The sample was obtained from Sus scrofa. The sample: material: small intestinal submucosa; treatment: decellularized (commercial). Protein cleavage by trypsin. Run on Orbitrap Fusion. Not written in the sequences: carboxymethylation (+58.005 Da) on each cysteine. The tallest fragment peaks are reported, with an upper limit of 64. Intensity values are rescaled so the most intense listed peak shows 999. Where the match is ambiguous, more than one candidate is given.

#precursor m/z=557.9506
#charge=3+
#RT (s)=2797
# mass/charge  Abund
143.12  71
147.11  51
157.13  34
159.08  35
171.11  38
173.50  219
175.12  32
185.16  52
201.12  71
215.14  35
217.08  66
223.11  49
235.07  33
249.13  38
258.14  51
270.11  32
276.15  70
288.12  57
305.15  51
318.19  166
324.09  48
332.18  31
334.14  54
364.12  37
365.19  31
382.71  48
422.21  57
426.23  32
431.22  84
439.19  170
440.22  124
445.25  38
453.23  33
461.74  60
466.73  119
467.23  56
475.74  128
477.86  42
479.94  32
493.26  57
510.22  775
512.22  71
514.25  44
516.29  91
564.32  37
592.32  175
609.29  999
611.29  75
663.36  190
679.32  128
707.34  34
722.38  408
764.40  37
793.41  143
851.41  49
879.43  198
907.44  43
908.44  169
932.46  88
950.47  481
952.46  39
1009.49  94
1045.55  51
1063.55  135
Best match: GLGHQVATDALVAM[Dioxidation]EK
Confidence: very likely, 90%
PTMs: dioxidation on M14
Calculated monoisotopic mass: 1670.8298 Da
Precursor error: +0.1 ppm
Explained intensity: 77%
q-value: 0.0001
Observed mass: 1670.830 Da
Order not shown by the fragments: G1-L2, G3-H4
Assigned peaks: 143.12 (a2); 147.11 (y1); 171.11 (b2); 217.08 (int TD); 235.07 (int AM[Dioxidation]); 258.14 (y2-H2O); 270.11 (int ATD-H2O); 276.15 (y2); 288.12 (int ATD); 305.15 (y5++); 332.18 (b7++); 334.14 (int VAM[Dioxidation]); 364.12 (int AM[Dioxidation]E); 365.19 (b4); 382.71 (b8++); 422.21 (int GHQV); 431.22 (b9-H2O++); 439.19 (y3); 440.22 (b9++); 466.73 (b10-H2O++); 467.23 (b10-NH3++); 475.74 (b10++); 493.26 (b5); 510.22 (y4); 592.32 (b6); 609.29 (y5); 663.36 (b7); 722.38 (y6); 764.40 (b8); 793.41 (y7); 879.43 (b9); 908.44 (y8); 932.46 (b10-H2O); 950.47 (b10); 1009.49 (y9); 1045.55 (b11-H2O); 1063.55 (b11)